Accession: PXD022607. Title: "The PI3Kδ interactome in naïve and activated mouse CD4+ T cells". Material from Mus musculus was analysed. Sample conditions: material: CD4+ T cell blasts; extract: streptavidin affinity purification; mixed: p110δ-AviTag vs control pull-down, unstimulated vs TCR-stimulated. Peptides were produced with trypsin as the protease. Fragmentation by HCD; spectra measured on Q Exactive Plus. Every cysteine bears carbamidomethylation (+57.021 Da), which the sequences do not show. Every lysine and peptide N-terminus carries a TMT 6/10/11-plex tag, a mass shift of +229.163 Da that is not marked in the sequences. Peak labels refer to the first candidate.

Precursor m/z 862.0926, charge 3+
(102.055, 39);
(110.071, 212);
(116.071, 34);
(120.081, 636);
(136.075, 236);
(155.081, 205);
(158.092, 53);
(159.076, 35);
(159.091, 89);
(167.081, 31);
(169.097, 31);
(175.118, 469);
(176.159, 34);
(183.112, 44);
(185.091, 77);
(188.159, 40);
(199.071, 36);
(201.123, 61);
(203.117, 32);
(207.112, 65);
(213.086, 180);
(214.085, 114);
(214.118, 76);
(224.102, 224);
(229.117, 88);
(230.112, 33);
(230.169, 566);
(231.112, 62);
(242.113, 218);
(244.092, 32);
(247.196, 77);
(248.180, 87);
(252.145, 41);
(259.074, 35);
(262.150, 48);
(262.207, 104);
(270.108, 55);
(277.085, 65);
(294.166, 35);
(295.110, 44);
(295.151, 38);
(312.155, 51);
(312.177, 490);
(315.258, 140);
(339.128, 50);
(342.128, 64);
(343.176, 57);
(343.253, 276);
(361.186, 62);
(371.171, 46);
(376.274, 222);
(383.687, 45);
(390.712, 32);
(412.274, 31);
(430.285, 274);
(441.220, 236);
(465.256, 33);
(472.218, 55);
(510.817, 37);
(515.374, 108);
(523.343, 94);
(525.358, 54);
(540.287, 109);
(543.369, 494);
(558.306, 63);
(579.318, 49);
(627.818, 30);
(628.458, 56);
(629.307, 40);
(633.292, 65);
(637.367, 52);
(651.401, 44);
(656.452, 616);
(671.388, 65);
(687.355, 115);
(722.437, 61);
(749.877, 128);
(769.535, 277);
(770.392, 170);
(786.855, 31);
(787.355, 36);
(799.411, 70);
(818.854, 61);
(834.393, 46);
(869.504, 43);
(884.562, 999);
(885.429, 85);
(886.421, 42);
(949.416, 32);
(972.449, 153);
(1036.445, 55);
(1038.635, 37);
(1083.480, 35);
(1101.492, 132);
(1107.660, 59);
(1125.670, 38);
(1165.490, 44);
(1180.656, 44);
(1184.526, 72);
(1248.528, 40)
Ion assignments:
102.055 immonium E
110.071 immonium H
120.081 immonium F
155.081 internal PG
158.092 y1-NH3
175.118 y1
183.112 internal SL-H2O
185.091 internal DP-CO
201.123 internal SL
213.086 internal DP
224.102 internal PGS-H2O
229.117 internal LD
230.169 whole tag
242.113 internal PGS
259.074 internal M[Oxidation]E-H2O
270.108 internal DPG
277.085 internal M[Oxidation]E
294.166 y2-H2O
295.110 internal FM[Oxidation]
295.151 y2-NH3
312.177 y2
315.258 a1
343.253 b1
412.274 b2-H2O
430.285 b2
441.220 y3
515.374 a3
525.358 b3-H2O
540.287 y4
543.369 b3
628.458 a4
656.452 b4
687.355 y5
769.535 b5
770.392 y6-CH4SO
834.393 y6
884.562 b6
949.416 y7
972.449 y8-CH4SO
1036.445 y8
1038.635 b8
1101.492 y9-CH4SO
1107.660 b9-H2O
1125.670 b9
1165.490 y9
1248.528 y10-CH4SO
Best candidate: ISLLLDPGSFM[Oxidation]ESDM[Oxidation]FVEHR 0.99
Modifications: oxidation on M11 and oxidation on M15 | Monoisotopic mass: 2583.2552 Da | Explained intensity: 72% | Bonds covered: 17 of 19 | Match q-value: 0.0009 | Source protein: Propionyl-CoA carboxylase beta chain, mitochondrial (Pccb, Q99MN9) | Location: 72-91 | Precursor neutral mass: 2583.256 Da | Residues whose order the peaks leave open: P7-G8, F10-M11